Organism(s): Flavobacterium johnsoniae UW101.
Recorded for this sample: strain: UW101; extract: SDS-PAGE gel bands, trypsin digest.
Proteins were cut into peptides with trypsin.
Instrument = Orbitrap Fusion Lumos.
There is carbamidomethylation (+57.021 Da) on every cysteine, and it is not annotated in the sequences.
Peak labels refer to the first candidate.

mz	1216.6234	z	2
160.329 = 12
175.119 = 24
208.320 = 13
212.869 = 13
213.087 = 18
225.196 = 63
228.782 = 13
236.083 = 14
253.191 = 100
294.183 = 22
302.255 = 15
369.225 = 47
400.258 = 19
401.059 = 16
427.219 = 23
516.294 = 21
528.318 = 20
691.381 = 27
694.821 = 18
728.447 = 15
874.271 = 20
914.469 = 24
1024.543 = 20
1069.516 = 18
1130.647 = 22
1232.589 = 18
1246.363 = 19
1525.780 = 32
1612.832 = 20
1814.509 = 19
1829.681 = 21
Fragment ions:
294.18 → y2 +FK
914.47 → y8
1525.78 → y14
1612.83 → y15 +S
253.19 → b2 +[Delta:H(2)C(2)]-LL
400.26 → b3 +F
528.32 → b4 +Q
691.38 → b5 +Y
225.20 → a2
Peptide: [Delta:H(2)C(2)]-LLFQYESPETGKVYGDVSVFK
Estimated probability: 40%
Also possible: anything else (prob. 60%)
Observed mass: 2431.232 Da